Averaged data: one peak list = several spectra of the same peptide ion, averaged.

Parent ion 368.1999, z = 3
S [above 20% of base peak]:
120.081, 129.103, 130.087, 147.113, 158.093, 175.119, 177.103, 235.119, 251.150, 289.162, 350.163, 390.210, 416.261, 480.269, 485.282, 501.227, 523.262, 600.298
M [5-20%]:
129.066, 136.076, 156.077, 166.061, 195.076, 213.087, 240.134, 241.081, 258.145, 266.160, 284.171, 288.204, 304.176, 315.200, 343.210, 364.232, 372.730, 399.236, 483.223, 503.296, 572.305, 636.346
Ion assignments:
y1 +R 175.12
y3 +GG 289.16
y4 +T 390.21
y5 +L 503.30
b2 +KE 258.15
b5 +GAD 501.23
b6 +V 600.30
y5-H2O 485.28
b2-H2O 240.13
b5-H2O 483.22
a6 572.31
Best candidate: KEGADVLTGGR
Posterior probability: 0.99
Modified residues: none
Intensity explained: 35%
Bond coverage: 6 of 10
Order not shown by the fragments: K1-E2, G3-D5

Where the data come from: organism=Escherichia coli. Precursors were fragmented using HCD.